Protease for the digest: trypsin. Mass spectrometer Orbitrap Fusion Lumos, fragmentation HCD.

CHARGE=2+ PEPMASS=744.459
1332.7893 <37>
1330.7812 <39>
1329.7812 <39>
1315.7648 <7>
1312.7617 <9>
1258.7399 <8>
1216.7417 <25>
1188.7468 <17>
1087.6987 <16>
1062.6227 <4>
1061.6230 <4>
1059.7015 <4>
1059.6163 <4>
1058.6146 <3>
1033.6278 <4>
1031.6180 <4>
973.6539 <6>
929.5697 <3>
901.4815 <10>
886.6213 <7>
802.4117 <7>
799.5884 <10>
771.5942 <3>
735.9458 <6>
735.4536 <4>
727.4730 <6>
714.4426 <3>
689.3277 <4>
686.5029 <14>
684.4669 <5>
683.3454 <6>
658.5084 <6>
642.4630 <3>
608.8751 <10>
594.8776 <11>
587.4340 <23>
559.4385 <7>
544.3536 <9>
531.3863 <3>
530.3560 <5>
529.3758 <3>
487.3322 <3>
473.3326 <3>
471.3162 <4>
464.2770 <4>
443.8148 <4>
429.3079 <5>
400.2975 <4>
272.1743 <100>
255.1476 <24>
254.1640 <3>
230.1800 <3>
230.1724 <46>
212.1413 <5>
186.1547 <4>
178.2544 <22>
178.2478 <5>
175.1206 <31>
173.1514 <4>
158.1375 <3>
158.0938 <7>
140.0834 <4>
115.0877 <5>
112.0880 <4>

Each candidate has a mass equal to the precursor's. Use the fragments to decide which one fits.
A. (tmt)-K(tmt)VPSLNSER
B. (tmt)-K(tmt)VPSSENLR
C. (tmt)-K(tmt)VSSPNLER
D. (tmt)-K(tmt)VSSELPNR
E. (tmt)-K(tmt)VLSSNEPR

(tmt)-K(tmt)VLSSNEPR (E). Match counts for b and y ions: 5 for A, 5 for B, 5 for C, 5 for D and 16 for E.

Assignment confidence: very strong, 99%
Peaks accounted for: y2 at 272.1743, cleaved tag at 230.1724, y1 at 175.1206, b7 at 1216.7417, y2-NH3 at 255.1476, b1 at 587.4340, a7 at 1188.7468, b6 at 1087.6987, b2 at 686.5029, b7++ at 608.8751, b3 at 799.5884, y8 at 901.4815, b6++ at 544.3536, a1 at 559.4385, y7 at 802.4117, b4 at 886.6213, y1-NH3 at 158.0938, a2 at 658.5084, precursor-NH3++ at 735.9458, b5 at 973.6539, precursor-H2O++ at 735.4536, y6 at 689.3277, a6 at 1059.7015, imm(R-NH3) at 112.0880, b4++ at 443.8148, a3 at 771.5942, y2-H2O at 254.1640, b5++ at 487.3322